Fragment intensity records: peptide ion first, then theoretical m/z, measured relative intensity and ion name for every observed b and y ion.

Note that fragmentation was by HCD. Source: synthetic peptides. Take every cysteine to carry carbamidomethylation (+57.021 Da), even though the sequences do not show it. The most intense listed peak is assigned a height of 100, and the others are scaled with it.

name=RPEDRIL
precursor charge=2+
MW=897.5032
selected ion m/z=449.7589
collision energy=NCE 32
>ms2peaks
132.102 | 21 "y(1)"; 245.186 | 5 "y(2)"
254.161 | 16 "b(2)"; 327.670 | 67 "b(5)^2"
371.708 | 28 "y(6)^2"; 383.204 | 22 "b(3)"
384.212 | 18 "b(6)^2"; 401.287 | 46 "y(3)"
498.231 | 48 "b(4)"; 516.314 | 28 "y(4)"
645.357 | 17 "y(5)"; 742.409 | 100 "y(6)"
$$$$

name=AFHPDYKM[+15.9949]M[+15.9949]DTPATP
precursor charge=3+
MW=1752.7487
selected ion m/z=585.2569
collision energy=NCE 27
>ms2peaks
116.071 | 100 "y(1)"; 217.118 | 12 "y(2)"
356.172 | 39 "b(3)"; 568.251 | 4 "b(5)"
634.757 | 1 "b(10)^2"; 685.281 | 9 "b(11)^2"
731.315 | 2 "b(6)"; 733.808 | 1 "b(12)^2"
769.326 | 15 "b(13)^2"; 819.850 | 9 "b(14)^2"
$$$$

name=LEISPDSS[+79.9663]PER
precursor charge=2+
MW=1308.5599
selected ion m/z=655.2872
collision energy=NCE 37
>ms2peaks
175.119 | 33 "y(1)"; 243.134 | 100 "b(2)"
356.218 | 5 "b(3)"; 401.214 | 43 "y(3)"
434.166 | 25 "y(7)^2"; 477.682 | 3 "y(8)^2"
770.272 | 6 "y(6)"; 867.324 | 19 "y(7)"
954.356 | 9 "y(8)"; 1067.441 | 7 "y(9)"
$$$$

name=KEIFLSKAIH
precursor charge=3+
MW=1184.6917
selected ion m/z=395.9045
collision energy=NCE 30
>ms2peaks
156.077 | 100 "y(1)"; 234.650 | 4 "y(4)^2"
258.145 | 9 "b(2)"; 259.652 | 4 "b(4)^2"
269.161 | 32 "y(2)"; 278.166 | 18 "y(5)^2"
334.708 | 11 "y(6)^2"; 340.198 | 39 "y(3)"
371.229 | 12 "b(3)"; 408.242 | 29 "y(7)^2"
464.784 | 5 "y(8)^2"; 468.293 | 21 "y(4)"
518.297 | 41 "b(4)"; 529.306 | 11 "y(9)^2"
555.325 | 48 "y(5)"; 631.381 | 5 "b(5)"
668.409 | 20 "y(6)"; 815.477 | 20 "y(7)"
$$$$